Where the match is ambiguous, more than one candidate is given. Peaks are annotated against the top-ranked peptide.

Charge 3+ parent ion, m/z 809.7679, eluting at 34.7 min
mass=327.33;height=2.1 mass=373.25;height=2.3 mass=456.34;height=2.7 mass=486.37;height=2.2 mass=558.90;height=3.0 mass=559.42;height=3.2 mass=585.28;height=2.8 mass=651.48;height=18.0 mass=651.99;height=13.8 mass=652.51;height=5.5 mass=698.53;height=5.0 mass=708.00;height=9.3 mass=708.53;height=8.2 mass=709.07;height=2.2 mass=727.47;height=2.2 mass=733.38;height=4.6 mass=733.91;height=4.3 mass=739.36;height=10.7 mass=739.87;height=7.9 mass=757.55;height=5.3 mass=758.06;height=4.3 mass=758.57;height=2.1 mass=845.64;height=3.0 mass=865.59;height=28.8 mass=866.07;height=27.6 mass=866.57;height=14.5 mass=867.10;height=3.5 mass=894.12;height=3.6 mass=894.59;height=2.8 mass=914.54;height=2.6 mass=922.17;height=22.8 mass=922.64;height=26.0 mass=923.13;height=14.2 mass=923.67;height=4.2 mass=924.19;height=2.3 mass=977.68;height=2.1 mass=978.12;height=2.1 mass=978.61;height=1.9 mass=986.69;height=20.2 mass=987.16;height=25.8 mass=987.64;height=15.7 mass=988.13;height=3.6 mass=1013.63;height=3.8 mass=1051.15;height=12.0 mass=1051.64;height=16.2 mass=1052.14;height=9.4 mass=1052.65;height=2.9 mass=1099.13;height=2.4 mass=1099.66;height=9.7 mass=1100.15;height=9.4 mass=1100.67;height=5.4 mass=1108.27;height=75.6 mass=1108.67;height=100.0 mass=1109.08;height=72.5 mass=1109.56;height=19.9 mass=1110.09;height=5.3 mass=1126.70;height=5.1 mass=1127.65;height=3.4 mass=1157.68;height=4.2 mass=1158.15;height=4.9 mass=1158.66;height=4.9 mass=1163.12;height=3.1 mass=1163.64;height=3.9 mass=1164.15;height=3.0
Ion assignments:
y7	845.64
y12²⁺	651.48
y13²⁺	708.00
y14²⁺	757.55
y16²⁺	865.59
y17²⁺	922.17
y18²⁺	986.69
y19²⁺	1051.15
y20²⁺	1108.27
y20³⁺	739.36
y21²⁺	1157.68
b3	327.33
b4	456.34
b5	585.28
b6	698.53
b8	914.54
b9	1013.63
b10	1126.70
b10 iso1	1127.65
Candidate: IVNEELTDVLGQGVDRPLNFAK
Match confidence: confident
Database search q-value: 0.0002; From protein: Signal recognition particle protein (ffh, B7GN06); Position in protein: 79-100; Observed mass: 2426.282 Da

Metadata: Organisms in this study: Bifidobacterium longum subsp. infantis and Bifidobacterium longum subsp. infantis ATCC 15697 = JCM 1222 = DSM 20088. The sample: strain: ATCC 15697 (UMA 272); material: cells; medium: modified MRS with L-cysteine 0.03% only; time: mid-exponential phase. Digested with trypsin. The measurements were made on Orbitrap Fusion. MS2 resolution: low (0.5 m/z tolerance).